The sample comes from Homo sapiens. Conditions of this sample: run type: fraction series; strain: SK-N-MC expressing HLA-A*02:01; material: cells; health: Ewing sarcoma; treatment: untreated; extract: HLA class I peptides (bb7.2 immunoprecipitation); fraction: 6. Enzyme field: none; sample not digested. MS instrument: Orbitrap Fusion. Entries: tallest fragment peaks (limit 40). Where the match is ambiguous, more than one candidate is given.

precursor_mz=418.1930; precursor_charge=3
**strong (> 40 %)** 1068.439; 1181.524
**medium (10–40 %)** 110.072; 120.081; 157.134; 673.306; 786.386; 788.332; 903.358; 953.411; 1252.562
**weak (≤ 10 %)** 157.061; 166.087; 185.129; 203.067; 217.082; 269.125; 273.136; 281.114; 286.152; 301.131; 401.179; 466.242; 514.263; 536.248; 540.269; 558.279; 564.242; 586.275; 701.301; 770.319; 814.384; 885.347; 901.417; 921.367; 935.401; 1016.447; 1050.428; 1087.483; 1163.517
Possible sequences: {"ALDERYHSDF": "99%"}
Elemental formula: C55H77N15O19; Monoisotopic mass: 1251.5520 Da; Precursor error: +4.1 ppm; Bond coverage: 5 of 9; Source protein: Scaffold attachment factor B1 (SAFB, Q15424); Position in protein: 731-740; Organism: Homo sapiens; Observed mass: 1251.557 Da; Stretches of unproven order: E4-S8
Peak assignments:
166.087	y1
281.114	y2
953.411	y7
1068.439	y8
1181.524	y9
185.129	b2
1087.483	b9
935.401	y7-H2O
1050.428	y8-H2O
1163.517	y9-H2O
157.134	a2
1252.562	precursor
203.067	int(SD)
273.136	int(YH-CO)
286.152	int(ER)
301.131	int(YH)
401.179	int(DER)
514.263	int(LDER)
564.242	int(DERY)
586.275	int(ERYH)
110.072	imm. H
120.081	imm. F